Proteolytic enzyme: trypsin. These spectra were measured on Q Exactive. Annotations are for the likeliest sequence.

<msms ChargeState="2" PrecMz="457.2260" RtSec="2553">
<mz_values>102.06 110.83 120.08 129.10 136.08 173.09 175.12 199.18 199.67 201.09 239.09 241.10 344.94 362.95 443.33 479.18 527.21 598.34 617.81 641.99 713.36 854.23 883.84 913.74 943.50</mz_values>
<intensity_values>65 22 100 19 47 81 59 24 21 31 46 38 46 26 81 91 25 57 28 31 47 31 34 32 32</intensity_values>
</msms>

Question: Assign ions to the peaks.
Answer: y1 +R (175.12) | y4 +YFL (598.34) | y5 +D (713.36) | b2 +AE (201.09) | b4 +DY (479.18) | a2 (173.09) | immonium E (102.06) | immonium F (120.08) | immonium Y (136.08)

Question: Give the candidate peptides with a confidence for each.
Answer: AEDYFLR
Confidence in the match: 95%

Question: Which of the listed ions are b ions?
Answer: b2 and b4.

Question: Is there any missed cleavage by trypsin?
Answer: None.

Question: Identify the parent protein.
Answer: EF-hand domain-containing protein (HMPREF9195_01865, A0AA87NL08, Treponema medium), residues 231 to 237.

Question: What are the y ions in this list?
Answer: y1, y4 and y5.